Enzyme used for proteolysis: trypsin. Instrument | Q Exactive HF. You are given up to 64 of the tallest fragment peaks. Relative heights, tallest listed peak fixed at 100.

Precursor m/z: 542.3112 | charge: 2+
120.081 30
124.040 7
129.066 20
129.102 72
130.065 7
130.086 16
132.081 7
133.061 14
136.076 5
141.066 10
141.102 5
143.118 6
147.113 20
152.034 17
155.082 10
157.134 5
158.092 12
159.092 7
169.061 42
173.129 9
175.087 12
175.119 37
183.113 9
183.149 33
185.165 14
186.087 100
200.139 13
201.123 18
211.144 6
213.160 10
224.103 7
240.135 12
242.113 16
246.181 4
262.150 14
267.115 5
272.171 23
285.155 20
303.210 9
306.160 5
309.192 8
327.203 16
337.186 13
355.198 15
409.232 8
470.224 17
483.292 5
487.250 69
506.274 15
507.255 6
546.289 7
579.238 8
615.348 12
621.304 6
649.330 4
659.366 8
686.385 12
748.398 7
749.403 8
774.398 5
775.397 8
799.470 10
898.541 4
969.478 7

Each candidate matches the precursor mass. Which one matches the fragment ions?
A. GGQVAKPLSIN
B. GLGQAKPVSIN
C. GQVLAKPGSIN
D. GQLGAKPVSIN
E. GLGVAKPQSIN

C, which is GQVLAKPGSIN. Matching b and y ions: 1 for A, 1 for B, 8 for C, 3 for D and 3 for E.

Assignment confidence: 99%
Annotated peaks: y1 (133.061) | y5 (487.250) | y6 (615.348) | y7 (686.385) | y8 (799.470) | y9 (898.541) | b2 (186.087) | b3 (285.155) | y5-NH3 (470.224) | b2-NH3 (169.061) | a2 (158.092) | int(PGS-H2O) (224.103) | int(PGS) (242.113) | int(PGSI) (355.198)